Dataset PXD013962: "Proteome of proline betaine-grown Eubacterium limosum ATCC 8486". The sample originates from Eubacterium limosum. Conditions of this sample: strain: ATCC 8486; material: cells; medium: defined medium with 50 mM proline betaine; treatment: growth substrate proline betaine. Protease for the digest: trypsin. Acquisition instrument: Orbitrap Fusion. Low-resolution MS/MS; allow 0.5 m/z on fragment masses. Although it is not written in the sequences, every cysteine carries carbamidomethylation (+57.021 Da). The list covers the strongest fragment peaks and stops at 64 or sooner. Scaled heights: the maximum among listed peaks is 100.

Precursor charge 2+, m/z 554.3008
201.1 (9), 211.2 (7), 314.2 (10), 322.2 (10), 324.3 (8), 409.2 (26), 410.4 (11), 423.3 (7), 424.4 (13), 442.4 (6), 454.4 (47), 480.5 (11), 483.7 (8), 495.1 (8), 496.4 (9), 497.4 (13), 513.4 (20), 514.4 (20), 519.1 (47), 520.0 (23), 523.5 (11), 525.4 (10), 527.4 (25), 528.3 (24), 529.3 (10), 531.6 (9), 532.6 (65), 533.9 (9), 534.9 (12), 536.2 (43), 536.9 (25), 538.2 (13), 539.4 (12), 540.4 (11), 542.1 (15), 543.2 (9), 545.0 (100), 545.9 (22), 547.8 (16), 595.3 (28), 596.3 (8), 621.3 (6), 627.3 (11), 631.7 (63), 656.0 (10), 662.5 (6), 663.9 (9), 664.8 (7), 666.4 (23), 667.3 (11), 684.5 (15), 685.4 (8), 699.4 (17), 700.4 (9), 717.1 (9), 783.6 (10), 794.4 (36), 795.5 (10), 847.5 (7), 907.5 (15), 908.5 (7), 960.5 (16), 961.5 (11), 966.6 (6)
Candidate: SLIQAWSFR - very high
Theoretical neutral mass: 1106.5873 Da; Mass error: -0.2 ppm; Share of listed intensity explained: 37%; Cleavages seen: 6 of 8; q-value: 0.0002; Neutral mass: 1106.587 Da
Fragment matches:
201.1: b2
314.2: b3
322.2: y2
409.2: y3
424.4: b4-H2O
442.4: b4
454.4: y7++
496.4: b5-NH3
513.4: b5
545.0: prec-H2O++
595.3: y4
596.3: y4 13C
666.4: y5
667.3: y5 13C
699.4: b6
700.4: b6 13C
794.4: y6
795.5: y6 13C
907.5: y7
908.5: y7 13C